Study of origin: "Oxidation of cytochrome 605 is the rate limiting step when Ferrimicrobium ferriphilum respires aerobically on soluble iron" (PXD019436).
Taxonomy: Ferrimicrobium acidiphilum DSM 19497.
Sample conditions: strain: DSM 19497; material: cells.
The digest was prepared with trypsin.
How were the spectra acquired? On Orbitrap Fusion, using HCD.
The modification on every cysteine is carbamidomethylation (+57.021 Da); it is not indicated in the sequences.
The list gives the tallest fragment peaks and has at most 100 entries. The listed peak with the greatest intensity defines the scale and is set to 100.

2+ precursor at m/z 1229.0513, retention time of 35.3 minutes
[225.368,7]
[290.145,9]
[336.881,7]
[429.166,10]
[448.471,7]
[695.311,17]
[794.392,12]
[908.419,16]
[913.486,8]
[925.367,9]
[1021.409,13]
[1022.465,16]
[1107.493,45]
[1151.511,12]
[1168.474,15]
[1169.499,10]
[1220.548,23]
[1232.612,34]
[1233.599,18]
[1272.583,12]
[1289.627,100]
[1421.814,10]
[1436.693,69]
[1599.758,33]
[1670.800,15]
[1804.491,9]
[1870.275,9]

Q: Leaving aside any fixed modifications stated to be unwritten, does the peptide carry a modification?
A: No modification to report.

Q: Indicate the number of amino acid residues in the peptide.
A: Its length is 22 residues.

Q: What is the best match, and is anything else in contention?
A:
1. VGSPSEDDAYFGPLNNVNQYDR [secure, 99%]

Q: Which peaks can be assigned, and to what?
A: y2 at 290.145, y5 at 695.311, y6 at 794.392, y7 at 908.419, b10 at 1021.409, y8 at 1022.465, y19 2+ at 1107.493, b11 at 1168.474, p-NH3 2+ at 1220.548, y10 at 1232.612, y11-NH3 at 1272.583, y11 at 1289.627, y12 at 1436.693, y13 at 1599.758, y14 at 1670.800

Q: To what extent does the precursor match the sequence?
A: Referenced to the computed m/z of 1229.0513, the error is 0.0 ppm.

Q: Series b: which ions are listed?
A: b10 and b11.